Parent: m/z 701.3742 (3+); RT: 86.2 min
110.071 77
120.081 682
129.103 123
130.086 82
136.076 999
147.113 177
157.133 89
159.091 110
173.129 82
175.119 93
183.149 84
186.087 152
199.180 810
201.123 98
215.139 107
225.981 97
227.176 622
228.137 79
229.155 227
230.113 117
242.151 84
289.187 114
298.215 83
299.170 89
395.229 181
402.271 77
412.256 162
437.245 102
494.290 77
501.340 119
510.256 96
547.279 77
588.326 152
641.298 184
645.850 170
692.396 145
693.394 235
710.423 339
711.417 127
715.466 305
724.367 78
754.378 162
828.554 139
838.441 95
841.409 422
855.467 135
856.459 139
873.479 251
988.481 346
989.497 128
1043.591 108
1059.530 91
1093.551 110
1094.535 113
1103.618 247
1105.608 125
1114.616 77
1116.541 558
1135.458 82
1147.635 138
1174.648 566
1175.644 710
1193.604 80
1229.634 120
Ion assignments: 147.11 (y1), 395.23 (y3), 510.26 (y4), 641.30 (y5), 754.38 (y6), 841.41 (y7), 988.48 (y8), 1059.53 (y9), 1116.54 (y10), 1229.63 (y11), 186.09 (b2), 299.17 (b3), 412.26 (b4), 710.42 (b7), 873.48 (b8), 1043.59 (b10), 1114.62 (b11), 129.10 (y1-H2O), 130.09 (y1-NH3), 693.39 (b7-NH3), 855.47 (b8-H2O), 856.46 (b8-NH3), 173.13 (int(SL-CO)), 201.12 (int(SL)), 242.15 (int(LGA)), 120.08 (imm. F), 136.08 (imm. Y)
Best match: QGILLGQYLGAFSLMDTFK
Conf.: very high, 99%
Modifications: none; Precursor mass error: +4.3 ppm; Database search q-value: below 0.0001; From protein: Putative epidermal retinol dehydrogenase 2 (sdr16c5a, A0A2U9BM19); Position in protein: 281-299; Stretches of unproven order: Q1-G2, L5-Q7, T17-F18
Apparently also in the isolation window: LLADC[Carbamidomethyl]LTIVIAAK (2+, m/z 700.92): 227.18 (b2), 289.19 (y3), 298.22 (b3), 402.27 (y4), 501.34 (y5), 828.55 (y8), 1103.62 (y10), 1174.65 (y11)

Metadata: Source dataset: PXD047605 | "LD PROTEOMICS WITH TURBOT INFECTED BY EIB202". Organism(s): Scophthalmus maximus. The sample: material: liver lipid droplets; time: 48 hours post-injection; treatment: PBS injection (control). Proteins were cut into peptides with trypsin. Mass spectrometer: Q Exactive HF. Fragmentation method: HCD.